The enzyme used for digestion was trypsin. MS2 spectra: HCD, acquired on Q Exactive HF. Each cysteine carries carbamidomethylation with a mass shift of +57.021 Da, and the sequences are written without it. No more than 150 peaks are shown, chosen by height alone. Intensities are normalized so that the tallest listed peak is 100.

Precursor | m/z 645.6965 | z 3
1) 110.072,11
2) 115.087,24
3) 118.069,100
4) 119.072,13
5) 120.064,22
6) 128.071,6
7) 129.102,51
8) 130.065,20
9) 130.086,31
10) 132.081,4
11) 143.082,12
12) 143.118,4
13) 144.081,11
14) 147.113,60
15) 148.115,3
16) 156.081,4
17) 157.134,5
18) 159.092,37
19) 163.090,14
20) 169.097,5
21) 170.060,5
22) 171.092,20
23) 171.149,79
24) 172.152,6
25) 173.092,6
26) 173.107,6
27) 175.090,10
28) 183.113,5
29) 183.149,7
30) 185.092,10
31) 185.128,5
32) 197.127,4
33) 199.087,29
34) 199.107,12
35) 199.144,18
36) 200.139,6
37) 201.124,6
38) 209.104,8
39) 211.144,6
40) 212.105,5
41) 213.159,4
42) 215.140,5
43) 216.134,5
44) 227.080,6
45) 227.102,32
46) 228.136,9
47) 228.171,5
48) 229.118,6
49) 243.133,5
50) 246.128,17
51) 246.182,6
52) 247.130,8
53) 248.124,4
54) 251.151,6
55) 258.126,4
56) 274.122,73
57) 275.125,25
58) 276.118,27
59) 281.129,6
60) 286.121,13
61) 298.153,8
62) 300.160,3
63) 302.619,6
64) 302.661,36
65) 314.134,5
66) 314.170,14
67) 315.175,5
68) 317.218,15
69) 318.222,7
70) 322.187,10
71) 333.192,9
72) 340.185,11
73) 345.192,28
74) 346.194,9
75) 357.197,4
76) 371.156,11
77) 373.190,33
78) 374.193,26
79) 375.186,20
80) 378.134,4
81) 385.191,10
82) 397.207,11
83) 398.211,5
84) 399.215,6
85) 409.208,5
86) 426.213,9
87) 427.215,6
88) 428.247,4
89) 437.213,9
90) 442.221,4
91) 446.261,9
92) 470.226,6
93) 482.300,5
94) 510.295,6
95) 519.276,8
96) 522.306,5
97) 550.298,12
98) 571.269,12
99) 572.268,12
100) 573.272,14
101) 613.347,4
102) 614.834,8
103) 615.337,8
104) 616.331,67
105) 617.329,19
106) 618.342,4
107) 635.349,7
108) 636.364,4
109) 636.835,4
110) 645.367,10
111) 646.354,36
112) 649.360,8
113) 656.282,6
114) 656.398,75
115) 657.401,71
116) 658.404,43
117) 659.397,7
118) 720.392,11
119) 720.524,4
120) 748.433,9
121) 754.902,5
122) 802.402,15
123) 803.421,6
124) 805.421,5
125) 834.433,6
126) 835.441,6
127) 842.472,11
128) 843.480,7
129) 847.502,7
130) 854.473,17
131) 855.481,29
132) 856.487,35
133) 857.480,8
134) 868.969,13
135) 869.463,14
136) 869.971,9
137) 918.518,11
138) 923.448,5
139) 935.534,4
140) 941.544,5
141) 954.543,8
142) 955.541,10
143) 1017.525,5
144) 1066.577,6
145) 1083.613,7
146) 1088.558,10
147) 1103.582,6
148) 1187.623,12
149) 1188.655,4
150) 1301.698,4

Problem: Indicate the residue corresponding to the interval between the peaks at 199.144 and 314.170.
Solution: Peak-to-peak difference 115.026; matches aspartate (D), residue mass 115.027.

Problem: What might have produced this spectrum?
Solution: {"VVDLAHLVASKWPGSEVK": "99%"}

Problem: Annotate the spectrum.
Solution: 147.113 y1, 246.182 y2, 519.276 y5, 616.331 y6, 802.402 y7, 1017.525 y9, 868.969 y16++, 199.144 b2, 314.170 b3, 635.349 b6, 748.433 b7, 847.502 b8, 129.102 y1-H2O, 130.086 y1-NH3, 228.171 y2-H2O, 171.149 a2, 322.187 internal LAH, 371.156 internal PGSE, 437.213 internal DLAH, 470.226 internal PGSEV, 110.072 imm(H), 159.092 imm(W), 148.115 y1 isotope, 172.152 a2 isotope, 315.175 b3 isotope, 617.329 y6 isotope, 869.463 y16++ isotope, 869.971 y16++ 2nd isotope

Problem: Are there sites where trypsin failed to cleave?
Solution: 1, after K11.

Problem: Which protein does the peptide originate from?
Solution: Glyceraldehyde-3-phosphate dehydrogenase (LOC100829538, A0A0Q3LKL4), residues 406 to 423.